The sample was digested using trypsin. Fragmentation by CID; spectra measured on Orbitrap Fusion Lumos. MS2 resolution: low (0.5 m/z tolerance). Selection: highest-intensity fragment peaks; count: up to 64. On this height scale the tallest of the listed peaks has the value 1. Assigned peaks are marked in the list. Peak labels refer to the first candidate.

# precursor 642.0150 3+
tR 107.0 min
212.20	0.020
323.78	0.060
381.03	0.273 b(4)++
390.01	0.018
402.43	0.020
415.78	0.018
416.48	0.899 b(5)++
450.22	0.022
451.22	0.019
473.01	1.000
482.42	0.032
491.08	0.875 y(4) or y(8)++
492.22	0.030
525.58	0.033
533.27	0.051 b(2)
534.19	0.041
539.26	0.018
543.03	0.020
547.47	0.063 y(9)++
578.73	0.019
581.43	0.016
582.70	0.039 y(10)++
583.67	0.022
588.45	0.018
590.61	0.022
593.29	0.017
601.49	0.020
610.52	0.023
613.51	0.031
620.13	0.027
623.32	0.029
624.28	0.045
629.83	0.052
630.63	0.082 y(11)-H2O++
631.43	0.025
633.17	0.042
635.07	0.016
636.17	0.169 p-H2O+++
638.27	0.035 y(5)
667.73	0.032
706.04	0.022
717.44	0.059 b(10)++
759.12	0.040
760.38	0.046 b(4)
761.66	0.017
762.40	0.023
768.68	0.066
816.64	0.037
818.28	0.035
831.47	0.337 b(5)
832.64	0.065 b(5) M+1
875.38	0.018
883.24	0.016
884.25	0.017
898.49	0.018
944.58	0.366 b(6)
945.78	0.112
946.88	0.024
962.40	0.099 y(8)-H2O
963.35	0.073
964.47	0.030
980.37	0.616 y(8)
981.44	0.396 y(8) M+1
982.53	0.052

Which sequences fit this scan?
#1 (tmtpro)-DLLNALPNMFTNTR, 99%

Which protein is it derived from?
Protein transport protein Sec24B (SEC24B, O95487), residues 771 to 784.

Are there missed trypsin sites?
Zero.

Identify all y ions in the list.
y5, y8, y9 and y10.

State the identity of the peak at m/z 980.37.
m/z 980.37, ion y(8), the last 8 residues (PNMFTNTR), charge 1+.